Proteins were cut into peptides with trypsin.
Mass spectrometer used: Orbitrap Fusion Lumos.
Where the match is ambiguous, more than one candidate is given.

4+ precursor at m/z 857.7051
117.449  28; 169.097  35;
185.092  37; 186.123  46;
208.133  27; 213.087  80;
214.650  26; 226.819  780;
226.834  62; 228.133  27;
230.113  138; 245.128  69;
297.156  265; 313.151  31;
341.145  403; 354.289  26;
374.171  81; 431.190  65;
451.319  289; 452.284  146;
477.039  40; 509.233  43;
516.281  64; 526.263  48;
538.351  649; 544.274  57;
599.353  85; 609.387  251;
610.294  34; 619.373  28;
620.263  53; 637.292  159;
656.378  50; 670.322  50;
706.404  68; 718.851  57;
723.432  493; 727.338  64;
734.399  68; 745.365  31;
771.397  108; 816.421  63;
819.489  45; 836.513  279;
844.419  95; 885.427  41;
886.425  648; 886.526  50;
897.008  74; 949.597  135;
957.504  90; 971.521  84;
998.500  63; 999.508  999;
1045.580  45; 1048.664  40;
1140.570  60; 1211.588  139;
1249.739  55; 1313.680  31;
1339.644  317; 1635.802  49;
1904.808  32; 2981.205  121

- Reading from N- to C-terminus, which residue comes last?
  Lysine (K)

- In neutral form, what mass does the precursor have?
  3426.791 Da, i.e. (m/z − 1.00728) × 4.

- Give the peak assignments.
  y1 +K[+304.2071] 451.319
y2 +S 538.351
y3 +A 609.387
y4 +N 723.432
y5 +I 836.513
y6 +I 949.597
y7 +V 1048.664
y10 +GSG 1249.739
y15²⁺ 897.008
b1 +[+304.2071]-F 452.284
b2 +F 599.353
b4 +GD 771.397
b5 +D 886.425
b6 +L 999.508
b8 +PD 1211.588
b9 +Q 1339.644
b12 +PAQ 1635.802
y4-NH3 706.404
y5-NH3 819.489
int PA 169.097
int PD-CO 185.092
int PD 213.087
int IN 228.133
int PF 245.128
int QPA 297.156
int PDQ 341.145
int PFE 374.171
int PFEG 431.190
int PDQPA 509.233
int PFEGL 544.274
int PDQPAQ 637.292
int PAQPFE 670.322

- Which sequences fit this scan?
  [+304.2071]-FFGDDLPDQPAQPFEGLGSGVIINASK[+304.2071]
Probability: 99%

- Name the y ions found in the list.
  y1, y2, y3, y4, y5, y6, y7, y10 and y15.

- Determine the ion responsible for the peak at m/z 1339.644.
  m/z 1339.644 is due to b9, that is, the first 9 residues (FFGDDLPDQ), charge 1+.

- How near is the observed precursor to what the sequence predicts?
  m/z (calc) = 857.7062; error = -1.3 ppm.

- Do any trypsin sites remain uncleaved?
  It has none.